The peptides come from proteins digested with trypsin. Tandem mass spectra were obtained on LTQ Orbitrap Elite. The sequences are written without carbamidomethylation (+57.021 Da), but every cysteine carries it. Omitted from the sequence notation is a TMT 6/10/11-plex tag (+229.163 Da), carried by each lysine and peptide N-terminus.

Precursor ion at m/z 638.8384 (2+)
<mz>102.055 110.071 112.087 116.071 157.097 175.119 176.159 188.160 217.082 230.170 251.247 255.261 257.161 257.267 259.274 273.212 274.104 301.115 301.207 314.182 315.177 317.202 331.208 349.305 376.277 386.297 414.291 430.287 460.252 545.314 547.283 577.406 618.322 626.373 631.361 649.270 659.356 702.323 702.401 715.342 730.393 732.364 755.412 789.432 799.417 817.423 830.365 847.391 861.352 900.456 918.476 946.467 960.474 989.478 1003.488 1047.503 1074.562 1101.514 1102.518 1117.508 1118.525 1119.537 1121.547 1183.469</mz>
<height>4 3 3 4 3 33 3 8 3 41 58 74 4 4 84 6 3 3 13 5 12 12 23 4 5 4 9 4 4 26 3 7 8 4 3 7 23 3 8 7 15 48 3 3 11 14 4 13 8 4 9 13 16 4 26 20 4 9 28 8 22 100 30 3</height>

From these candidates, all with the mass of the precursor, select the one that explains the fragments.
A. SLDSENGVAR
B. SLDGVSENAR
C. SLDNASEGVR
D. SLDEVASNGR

Choice C, SLDNASEGVR. Tally of matched b and y ions: 7 for A, 7 for B, 16 for C and 7 for D.

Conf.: firm, 99%
Assigned peaks: y7 (732.36), intact tag (230.17), y1 (175.12), b3 (545.31), b8 (1003.49), b4 (659.36), y3 (331.21), y9 (960.47), b5 (730.39), b6 (817.42), y8 (847.39), b7 (946.47), b1 (317.20), b6-H2O (799.42), a7 (918.48), a5 (702.40), y6 (618.32), y7-NH3 (715.34), y3-NH3 (314.18), y8-NH3 (830.37), y2-NH3 (257.16), immonium E (102.06), b2 (430.29), y4 (460.25), immonium R-NH3 (112.09), y5 (547.28), a6 (789.43), int. SEG (274.10), a4 (631.36), int. DNA (301.12)